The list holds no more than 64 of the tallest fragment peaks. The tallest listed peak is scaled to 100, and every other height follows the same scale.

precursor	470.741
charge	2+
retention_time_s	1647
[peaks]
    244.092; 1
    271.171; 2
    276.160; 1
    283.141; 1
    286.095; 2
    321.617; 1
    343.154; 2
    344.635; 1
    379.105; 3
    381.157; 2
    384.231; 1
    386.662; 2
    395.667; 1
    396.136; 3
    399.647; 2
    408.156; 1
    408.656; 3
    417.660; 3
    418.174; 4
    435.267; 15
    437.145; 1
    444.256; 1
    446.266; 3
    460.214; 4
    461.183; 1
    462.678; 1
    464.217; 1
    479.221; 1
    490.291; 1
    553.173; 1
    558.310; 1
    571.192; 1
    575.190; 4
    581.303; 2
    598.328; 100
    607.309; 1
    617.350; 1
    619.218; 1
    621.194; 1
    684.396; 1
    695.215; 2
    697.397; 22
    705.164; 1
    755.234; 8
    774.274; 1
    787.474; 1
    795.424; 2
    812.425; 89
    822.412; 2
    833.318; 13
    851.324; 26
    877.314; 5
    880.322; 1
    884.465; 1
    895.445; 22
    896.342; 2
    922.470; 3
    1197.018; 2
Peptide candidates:
  GADVYFLR, 98%
Mods: none
Calculated monoisotopic mass: 939.4814 Da
Share of listed intensity explained: 61%
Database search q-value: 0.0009
Source protein: O-methyltransferase C-terminal domain-containing protein (PDIGIT_LOCUS4774, A0A9W4UBK7)
Residues: 275-282
Organism: Periconia digitata
Order not shown by the fragments: G1-A2, F6-R8
Peaks accounted for: 244.092 -> b3 | 271.171 -> y2-NH3 | 343.154 -> b4 | 435.267 -> y3 | 581.303 -> y4-NH3 | 598.328 -> y4 | 697.397 -> y5 | 812.425 -> y6

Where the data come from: Sample organism: Periconia digitata. Sample details: strain: Y3 (CNCM I-4278); material: mycelium. Proteins were proteolysed with trypsin. The experiment used timsTOF Pro as its mass spectrometer.